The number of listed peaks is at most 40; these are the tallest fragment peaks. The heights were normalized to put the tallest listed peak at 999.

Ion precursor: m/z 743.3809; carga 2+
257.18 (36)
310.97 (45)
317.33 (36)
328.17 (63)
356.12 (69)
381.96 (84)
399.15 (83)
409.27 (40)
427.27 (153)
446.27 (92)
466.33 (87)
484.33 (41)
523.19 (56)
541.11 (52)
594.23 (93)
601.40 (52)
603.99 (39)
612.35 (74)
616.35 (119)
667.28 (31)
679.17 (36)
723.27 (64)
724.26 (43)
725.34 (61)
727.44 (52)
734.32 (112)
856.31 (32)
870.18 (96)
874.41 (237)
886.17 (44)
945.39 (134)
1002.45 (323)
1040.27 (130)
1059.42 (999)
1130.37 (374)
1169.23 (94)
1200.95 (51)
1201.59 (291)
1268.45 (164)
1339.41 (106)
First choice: AGGVAAGGAEEGLEVAK (prob. 0.99)
Monoisotopic mass: 1484.7471 Da
Intensity explained: 92%
Bond coverage: 12 of 16
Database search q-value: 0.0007
Assigned peaks: 257.18 is a4; 317.33 is y3; 328.17 is a5; 356.12 is b5; 399.15 is a6; 409.27 is b6-H2O; 427.27 is b6; 446.27 is y4; 466.33 is b7-H2O; 484.33 is b7; 523.19 is b8-H2O; 541.11 is b8; 594.23 is b9-H2O; 601.40 is y13^2; 612.35 is b9; 616.35 is y6; 679.17 is y15^2; 723.27 is b10-H2O; 727.44 is y7-H2O; 734.32 is p-H2O^2; 856.31 is y8-H2O; 870.18 is b11; 874.41 is y8; 945.39 is y9; 1002.45 is y10; 1040.27 is b13; 1059.42 is y11; 1130.37 is y12; 1169.23 is b14; 1201.59 is y13; 1268.45 is b15; 1339.41 is b16

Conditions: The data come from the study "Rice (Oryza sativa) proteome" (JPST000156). The sample derives from Oryza sativa. The sample: material: undifferentiated cultured cells; extract: tryptic digest; fraction: SCX flow-through. The sample was digested using trypsin. Spectra from LTQ Orbitrap, fragmentation method CID. Fragments were measured at unit resolution, so match them within 0.5 m/z.